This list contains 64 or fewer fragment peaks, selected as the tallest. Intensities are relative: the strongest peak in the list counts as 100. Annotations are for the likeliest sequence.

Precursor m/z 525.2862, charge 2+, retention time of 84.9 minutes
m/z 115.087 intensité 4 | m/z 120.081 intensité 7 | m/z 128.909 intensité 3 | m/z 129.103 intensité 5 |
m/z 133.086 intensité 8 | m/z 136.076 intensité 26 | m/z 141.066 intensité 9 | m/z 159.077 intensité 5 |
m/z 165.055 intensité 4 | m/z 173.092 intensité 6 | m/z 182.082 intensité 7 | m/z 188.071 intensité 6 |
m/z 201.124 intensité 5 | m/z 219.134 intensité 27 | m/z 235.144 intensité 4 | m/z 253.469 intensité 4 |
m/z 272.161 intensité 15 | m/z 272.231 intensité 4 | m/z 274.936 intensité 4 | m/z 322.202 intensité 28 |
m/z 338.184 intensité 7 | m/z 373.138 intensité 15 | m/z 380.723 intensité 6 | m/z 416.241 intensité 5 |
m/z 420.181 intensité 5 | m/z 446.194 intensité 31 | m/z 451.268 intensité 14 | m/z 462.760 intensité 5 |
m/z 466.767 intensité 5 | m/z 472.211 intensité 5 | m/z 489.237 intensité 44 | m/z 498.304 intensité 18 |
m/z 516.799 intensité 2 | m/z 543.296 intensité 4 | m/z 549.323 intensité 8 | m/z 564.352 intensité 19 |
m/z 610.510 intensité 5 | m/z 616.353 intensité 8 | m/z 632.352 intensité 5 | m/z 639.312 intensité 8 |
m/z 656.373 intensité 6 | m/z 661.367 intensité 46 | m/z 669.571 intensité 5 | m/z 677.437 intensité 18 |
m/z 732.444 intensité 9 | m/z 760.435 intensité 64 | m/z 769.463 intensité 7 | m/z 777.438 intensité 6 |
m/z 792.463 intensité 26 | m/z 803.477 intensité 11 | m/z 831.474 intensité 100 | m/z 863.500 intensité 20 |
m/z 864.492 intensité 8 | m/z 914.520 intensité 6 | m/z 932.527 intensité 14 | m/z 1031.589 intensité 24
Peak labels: 182.082 = y1 | 338.184 = y2 | 451.268 = y3 | 564.352 = y4 | 677.437 = y5 | 792.463 = y6 | 863.500 = y7 | 373.138 = b4 | 159.077 = a2 | 136.076 = Imm-Y
Rank 1: ADADLLLRY (99%)
Monoisotopic mass: 1048.5553 Da; Precursor error: +2.4 ppm; Bonds covered: 7 of 8; Source protein: CCR4-NOT transcription complex subunit 1 (CNOT1, A5YKK6); Organism: Homo sapiens; Precursor neutral mass: 1048.558 Da

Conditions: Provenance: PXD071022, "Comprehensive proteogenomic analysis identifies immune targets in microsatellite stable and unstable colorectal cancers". The sample originates from Homo sapiens. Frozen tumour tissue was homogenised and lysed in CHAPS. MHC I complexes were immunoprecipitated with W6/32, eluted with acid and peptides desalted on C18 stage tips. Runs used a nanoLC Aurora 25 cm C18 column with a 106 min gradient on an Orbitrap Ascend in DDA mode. Recorded for this sample: material: primary tumor tissue (colon); clinical group: colorectal signet ring cell carcinoma; extract: HLA class I peptides (W6/32 immunoprecipitation). Keep in mind that nobody digested this sample with a protease before measuring it. Instrument for these spectra: Orbitrap Ascend.